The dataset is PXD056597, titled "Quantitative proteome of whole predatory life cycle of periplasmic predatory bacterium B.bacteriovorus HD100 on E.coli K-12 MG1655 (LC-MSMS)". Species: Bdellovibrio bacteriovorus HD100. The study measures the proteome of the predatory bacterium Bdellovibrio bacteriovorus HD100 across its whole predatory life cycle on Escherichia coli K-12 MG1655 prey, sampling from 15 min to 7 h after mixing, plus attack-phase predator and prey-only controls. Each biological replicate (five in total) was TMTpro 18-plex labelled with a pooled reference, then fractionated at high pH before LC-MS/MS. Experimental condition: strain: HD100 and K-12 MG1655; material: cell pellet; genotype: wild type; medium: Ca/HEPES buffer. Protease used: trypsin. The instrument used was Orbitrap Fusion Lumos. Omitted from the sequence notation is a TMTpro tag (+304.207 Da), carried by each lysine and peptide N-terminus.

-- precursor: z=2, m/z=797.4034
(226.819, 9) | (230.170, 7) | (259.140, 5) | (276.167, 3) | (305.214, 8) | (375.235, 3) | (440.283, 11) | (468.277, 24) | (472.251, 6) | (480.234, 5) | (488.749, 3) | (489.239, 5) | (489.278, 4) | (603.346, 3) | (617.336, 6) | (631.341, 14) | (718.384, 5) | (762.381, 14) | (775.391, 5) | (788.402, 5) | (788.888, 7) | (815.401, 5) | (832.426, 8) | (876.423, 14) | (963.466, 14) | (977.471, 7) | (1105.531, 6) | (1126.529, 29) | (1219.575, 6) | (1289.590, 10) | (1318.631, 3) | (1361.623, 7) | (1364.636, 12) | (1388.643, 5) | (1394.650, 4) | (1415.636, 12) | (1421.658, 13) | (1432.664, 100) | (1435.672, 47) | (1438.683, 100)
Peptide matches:
1. YYMNTQNVTR, probability 99%
Modifications: only the fixed ones | Calculated monoisotopic mass: 1592.7942 Da | Precursor mass error: -1.2 ppm | Backbone bonds with an ion: 8 of 9 | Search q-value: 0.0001 | Source protein: Outer membrane protein beta-barrel domain-containing protein (Bd1946, Q6MLR1) | Residues: 150-159 | Taxon: Bdellovibrio bacteriovorus
Ion assignments:
| m/z | ion |
|---|---|
| 259.140 | y2-NH3 |
| 276.167 | y2 |
| 305.214 | cleaved tag |
| 375.235 | y3 |
| 440.283 | a1 |
| 468.277 | b1 |
| 472.251 | y4-NH3 |
| 489.278 | y4 |
| 603.346 | a2 |
| 617.336 | y5 |
| 631.341 | b2 |
| 718.384 | y6 |
| 762.381 | b3 |
| 788.402 | precursor-H2O^2+ |
| 788.888 | precursor-NH3^2+ |
| 815.401 | y7-NH3 |
| 832.426 | y7 |
| 876.423 | b4 |
| 963.466 | y8 |
| 977.471 | b5 |
| 1105.531 | b6 |
| 1126.529 | y9 |
| 1219.575 | b7 |
| 1318.631 | b8 |